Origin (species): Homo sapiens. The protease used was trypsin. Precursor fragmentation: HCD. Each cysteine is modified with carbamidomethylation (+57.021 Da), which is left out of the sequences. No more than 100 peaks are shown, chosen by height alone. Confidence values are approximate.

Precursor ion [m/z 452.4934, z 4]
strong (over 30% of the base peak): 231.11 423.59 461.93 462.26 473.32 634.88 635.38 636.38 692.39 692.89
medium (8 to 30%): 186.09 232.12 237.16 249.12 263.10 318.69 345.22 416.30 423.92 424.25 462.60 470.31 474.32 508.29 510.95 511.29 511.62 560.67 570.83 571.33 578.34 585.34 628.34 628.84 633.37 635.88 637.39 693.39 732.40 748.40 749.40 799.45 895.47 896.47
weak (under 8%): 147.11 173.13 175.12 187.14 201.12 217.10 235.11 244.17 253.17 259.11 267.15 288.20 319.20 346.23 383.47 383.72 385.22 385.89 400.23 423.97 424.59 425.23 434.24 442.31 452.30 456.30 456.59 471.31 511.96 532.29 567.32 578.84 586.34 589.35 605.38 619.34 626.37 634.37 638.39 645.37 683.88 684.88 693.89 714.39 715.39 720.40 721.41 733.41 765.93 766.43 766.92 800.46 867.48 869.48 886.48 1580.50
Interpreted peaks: 147.11 y(1)+; 173.13 internal-LS-CO; 201.12 internal-LS; 235.11 internal-FD-CO; 237.16 y(4)++; 249.12 a(2)+; 259.11 b(2)-H2O+; 263.10 internal-FD; 318.69 y(5)++; 319.20 y(5)++ iso1; 383.47 y(12)++++; 383.72 y(12)++++ iso1; 385.22 internal-DLR; 385.89 y(9)+++; 400.23 y(6)++; 416.30 y(3)+; 423.59 y(10)+++; 423.92 y(10)+++ iso1; 424.25 y(10)+++ iso2; 424.59 y(10)+++ iso3; 461.93 y(11)+++; 462.26 y(11)+++ iso1; 462.60 y(11)+++ iso2; 470.31 internal-LRLS; 471.31 internal-LRLS iso1; 473.32 y(4)+; 474.32 y(4)+ iso1; 510.95 y(12)+++; 511.29 y(12)+++ iso1; 511.62 y(12)+++ iso2; 511.96 y(12)+++ iso3; 532.29 internal-FDLR; 578.34 y(9)++; 578.84 y(9)++ iso1; 626.37 y(10)-NH3++; 634.88 y(10)++; 635.38 y(10)++ iso1; 635.88 y(10)++ iso2; 636.38 y(5)+; 637.39 y(5)+ iso1; 638.39 y(5)+ iso2; 683.88 y(11)-NH3++; 692.39 y(11)++; 692.89 y(11)++ iso1; 693.39 y(11)++ iso2; 693.89 y(11)++ iso3; 765.93 y(12)++; 766.43 y(12)++ iso1; 799.45 y(6)+; 800.46 y(6)+ iso1; 886.48 y(7)+
Sequences that fit: {"EFFDLRLSYYGLRK": 0.99}
Theoretical neutral mass: 1805.9465 Da | Taxon: Homo sapiens